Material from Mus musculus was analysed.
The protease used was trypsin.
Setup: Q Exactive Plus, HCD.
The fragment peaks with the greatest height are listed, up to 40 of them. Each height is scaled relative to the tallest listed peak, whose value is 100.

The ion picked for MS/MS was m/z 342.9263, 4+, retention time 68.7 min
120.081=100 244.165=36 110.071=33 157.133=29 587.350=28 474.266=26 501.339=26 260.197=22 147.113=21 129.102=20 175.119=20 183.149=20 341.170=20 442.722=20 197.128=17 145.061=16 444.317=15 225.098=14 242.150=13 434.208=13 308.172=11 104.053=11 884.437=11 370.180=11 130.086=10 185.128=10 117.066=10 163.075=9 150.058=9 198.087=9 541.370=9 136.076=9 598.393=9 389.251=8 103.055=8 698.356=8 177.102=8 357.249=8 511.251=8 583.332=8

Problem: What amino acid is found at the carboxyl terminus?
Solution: Arginine (R).

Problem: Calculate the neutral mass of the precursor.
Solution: A neutral mass of 1367.676 Da follows from (m/z − 1.00728) × 4.

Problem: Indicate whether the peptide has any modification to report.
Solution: Yes, the following: carbamidomethylation on H7.

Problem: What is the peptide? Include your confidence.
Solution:
#1 FLSHWDH[+57.0215]ITR | probable, 90%

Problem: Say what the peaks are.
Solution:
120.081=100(Imm-F) 244.165=36(?) 110.071=33(Imm-H) 157.133=29(?) 587.350=28(?) 474.266=26(?) 501.339=26(?) 260.197=22(?) 147.113=21(?) 129.102=20(?) 175.119=20(y1) 183.149=20(?) 341.170=20(y7+++) 442.722=20(y6++) 197.128=17(?) 145.061=16(?) 444.317=15(?) 225.098=14(?) 242.150=13(?) 434.208=13(y6-NH3++) 308.172=11(?) 104.053=11(?) 884.437=11(y6) 370.180=11(y8+++) 130.086=10(?) 185.128=10(?) 117.066=10(?) 163.075=9(?) 150.058=9(?) 198.087=9(?) 541.370=9(?) 136.076=9(?) 598.393=9(?) 389.251=8(y3) 103.055=8(?) 698.356=8(y5) 177.102=8(?) 357.249=8(?) 511.251=8(y7++) 583.332=8(y4)

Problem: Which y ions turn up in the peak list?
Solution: y1, y3, y4, y5, y6, y7 and y8.

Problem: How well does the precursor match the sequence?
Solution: m/z (calc) = 342.9256; error = +1.9 ppm.

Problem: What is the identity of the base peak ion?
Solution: The identity of the m/z 120.081 peak is Imm-F: the immonium ion of phenylalanine.